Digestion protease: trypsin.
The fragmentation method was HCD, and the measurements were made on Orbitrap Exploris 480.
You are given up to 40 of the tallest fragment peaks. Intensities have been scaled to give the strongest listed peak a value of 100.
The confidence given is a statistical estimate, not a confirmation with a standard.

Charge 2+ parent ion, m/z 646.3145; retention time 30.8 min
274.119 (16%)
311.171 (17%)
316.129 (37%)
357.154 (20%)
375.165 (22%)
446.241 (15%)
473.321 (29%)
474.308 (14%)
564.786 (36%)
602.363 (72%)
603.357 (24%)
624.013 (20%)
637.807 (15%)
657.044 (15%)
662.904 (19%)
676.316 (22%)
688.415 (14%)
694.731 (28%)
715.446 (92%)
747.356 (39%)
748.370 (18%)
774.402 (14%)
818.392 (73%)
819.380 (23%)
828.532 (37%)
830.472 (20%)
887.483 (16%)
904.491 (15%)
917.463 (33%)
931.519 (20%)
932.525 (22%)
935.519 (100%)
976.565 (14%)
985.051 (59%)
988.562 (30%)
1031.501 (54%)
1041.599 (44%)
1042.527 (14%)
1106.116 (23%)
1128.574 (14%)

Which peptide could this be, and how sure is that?
  YPNVAAWWER - 0.99

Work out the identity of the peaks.
PNV internal 311.171 | b3-H2O 357.154 | b3 375.165 | y9^2 564.786 | prec-NH3^2 637.807 | y4 676.316 | y5 747.356 | y6 818.392 | y7 917.463 | y8 1031.501
Probably mixed in: TSWELVGIRPTQAGTC(+57.02)IIEAVKR (4+), giving y4 473.321 | y5 602.363 | y6 715.446 | y7 828.532 | y8 988.562